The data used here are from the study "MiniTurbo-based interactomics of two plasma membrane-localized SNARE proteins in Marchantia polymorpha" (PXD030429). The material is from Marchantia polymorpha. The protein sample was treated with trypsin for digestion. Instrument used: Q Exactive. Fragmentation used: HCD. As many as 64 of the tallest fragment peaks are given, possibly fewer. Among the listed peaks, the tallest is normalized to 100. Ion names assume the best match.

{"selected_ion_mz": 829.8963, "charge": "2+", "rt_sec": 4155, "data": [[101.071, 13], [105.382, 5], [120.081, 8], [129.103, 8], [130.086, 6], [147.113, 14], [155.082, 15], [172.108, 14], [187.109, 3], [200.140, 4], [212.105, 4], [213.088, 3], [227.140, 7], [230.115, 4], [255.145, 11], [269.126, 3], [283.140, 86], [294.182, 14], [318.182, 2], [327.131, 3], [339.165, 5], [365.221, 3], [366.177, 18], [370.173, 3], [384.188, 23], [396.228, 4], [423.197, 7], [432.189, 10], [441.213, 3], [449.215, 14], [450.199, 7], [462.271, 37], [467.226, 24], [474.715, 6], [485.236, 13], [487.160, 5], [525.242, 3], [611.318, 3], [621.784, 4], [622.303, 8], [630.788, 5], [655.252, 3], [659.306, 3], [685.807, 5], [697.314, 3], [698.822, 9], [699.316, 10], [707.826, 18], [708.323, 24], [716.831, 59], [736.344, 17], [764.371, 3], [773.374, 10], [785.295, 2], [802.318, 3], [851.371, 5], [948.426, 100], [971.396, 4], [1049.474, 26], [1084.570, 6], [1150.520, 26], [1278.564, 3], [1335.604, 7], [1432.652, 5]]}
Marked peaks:
m/z 101.071: imm. Q
m/z 120.081: imm. F
m/z 129.103: y1-H2O
m/z 130.086: y1-NH3
m/z 147.113: y1
m/z 155.082: int. PG
m/z 212.105: int. QT-H2O
m/z 213.088: int. PD
m/z 227.140: b2
m/z 230.115: int. QT
m/z 283.140: int. PGQ
m/z 294.182: y2
m/z 327.131: int. PDN
m/z 365.221: y3
m/z 384.188: int. PGQT
m/z 396.228: int. LPGQ
m/z 462.271: y4
m/z 474.715: y8²⁺
m/z 485.236: int. PGQTT
m/z 487.160: int. PDNC[Carbamidomethyl]
m/z 525.242: y9²⁺
m/z 622.303: y5
m/z 630.788: y11-H2O²⁺
m/z 655.252: int. PDNC[Carbamidomethyl]PA
m/z 659.306: y12-H2O²⁺
m/z 707.826: y13-H2O²⁺
m/z 708.323: y13-NH3²⁺
m/z 716.831: y13²⁺
m/z 736.344: y6
m/z 764.371: y14-H2O²⁺
m/z 773.374: y14²⁺
m/z 851.371: y7
m/z 948.426: y8
m/z 1049.474: y9
m/z 1150.520: y10
m/z 1335.604: y12
m/z 1432.652: y13
Candidate: [Acetyl]-ALPGQTTPDNC[Carbamidomethyl]PAFK, probability 0.99
Calculated mass: 1657.7770 Da; Protein's organism: Marchantia polymorpha; Precursor neutral mass: 1657.778 Da; Order taken from the database: G4-Q5